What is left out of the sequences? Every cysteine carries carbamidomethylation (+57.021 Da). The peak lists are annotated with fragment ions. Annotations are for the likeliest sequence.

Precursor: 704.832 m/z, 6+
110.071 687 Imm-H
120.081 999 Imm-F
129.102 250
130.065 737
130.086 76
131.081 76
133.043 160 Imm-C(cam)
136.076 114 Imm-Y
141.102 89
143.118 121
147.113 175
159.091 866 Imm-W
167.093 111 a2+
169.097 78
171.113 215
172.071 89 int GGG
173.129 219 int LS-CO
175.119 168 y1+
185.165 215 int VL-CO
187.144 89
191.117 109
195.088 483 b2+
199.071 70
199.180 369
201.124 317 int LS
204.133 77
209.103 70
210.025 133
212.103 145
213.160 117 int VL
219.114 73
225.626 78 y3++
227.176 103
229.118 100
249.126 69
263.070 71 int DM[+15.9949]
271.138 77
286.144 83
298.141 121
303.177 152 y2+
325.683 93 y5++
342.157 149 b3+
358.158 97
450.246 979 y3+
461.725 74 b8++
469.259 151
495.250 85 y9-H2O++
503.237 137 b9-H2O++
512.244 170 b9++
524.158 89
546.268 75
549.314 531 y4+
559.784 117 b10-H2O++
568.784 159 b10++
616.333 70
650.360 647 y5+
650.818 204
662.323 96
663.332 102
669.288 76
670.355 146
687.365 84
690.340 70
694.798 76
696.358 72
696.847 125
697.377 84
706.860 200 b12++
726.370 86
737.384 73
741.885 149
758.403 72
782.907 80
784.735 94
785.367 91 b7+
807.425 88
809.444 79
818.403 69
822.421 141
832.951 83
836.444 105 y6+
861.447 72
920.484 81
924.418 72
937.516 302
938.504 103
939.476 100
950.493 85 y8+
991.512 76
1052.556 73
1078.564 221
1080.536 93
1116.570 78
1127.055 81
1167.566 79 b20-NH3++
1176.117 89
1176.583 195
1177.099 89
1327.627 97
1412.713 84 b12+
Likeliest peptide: GHFLSGWHTIYLPDCRPLTVLCDM[+15.9949]DTDGGGWTVFQR
Chance of being right: 0.90
Other possibilities: n/a
Modifications: oxidation on M24 | Molecular formula: C188H275N51O55S3 | Calculated monoisotopic mass: 4222.9452 Da | Cleavages seen: 14 of 35 | Protein match: Ficolin-2 (FCN2, Q15485) | Taxon: Homo sapiens | Observed mass: 4222.948 Da

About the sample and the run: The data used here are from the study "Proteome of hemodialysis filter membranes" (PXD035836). Sample source (organism): Homo sapiens. Experimental condition: material: hemodialysis membrane eluate; clinical group: end stage renal disease; treatment: hemodialysis; extract: chaotropic buffer elution; time: day 9; method: Orbitrap Exploris 480 with FAIMS. The proteins had been digested by trypsin. Fragmented by HCD.